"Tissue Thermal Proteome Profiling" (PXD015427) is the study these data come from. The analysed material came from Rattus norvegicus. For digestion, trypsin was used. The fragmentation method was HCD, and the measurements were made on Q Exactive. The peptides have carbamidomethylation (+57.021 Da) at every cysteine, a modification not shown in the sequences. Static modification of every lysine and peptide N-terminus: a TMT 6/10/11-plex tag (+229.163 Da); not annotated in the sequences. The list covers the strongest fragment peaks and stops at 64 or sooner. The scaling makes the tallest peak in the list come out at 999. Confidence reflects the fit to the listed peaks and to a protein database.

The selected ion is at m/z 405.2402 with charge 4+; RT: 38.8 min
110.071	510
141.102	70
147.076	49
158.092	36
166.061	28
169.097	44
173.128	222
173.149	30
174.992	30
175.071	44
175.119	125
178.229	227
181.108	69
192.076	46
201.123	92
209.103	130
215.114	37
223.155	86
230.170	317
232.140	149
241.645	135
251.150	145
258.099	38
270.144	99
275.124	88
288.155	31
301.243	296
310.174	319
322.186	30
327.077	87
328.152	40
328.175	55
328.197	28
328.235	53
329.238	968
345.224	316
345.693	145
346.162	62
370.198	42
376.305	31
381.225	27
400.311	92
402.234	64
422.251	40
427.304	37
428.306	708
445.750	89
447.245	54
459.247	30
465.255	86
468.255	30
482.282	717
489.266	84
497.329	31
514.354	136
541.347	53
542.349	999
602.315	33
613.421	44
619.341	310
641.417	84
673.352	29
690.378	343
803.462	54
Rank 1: VVNVSSLAHHLGR, high, 99%
Calculated monoisotopic mass: 1616.9314 Da; Share of listed intensity explained: 89%; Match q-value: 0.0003; Residues whose order the peaks leave open: none
Interpreted peaks:
175.119 y1+
232.140 y2+
345.224 y3+
482.282 y4+
241.645 y4++
619.341 y5+
310.174 y5++
690.378 y6+
345.693 y6++
803.462 y7+
402.234 y7++
445.750 y8++
489.266 y9++
329.238 b1+
428.306 b2+
542.349 b3+
641.417 b4+
158.092 y1-NH3+
215.114 y2-NH3+
328.197 y3-NH3+
465.255 y4-NH3+
602.315 y5-NH3+
673.352 y6-NH3+
301.243 a1+
400.311 a2+
514.354 a3+
613.421 a4+
147.076 int(SS-CO)
173.128 int(SL-CO)
175.071 int(SS)
181.108 int(AH-CO)
201.123 int(SL)
209.103 int(AH)
223.155 int(HL-CO)
251.150 int(HL)
270.144 int(SSL-H2O)
275.124 int(HH)
288.155 int(SSL)
322.186 int(LAH)
346.162 int(AHH)
459.247 int(LAHH)
110.071 imm. H
230.170 whole tag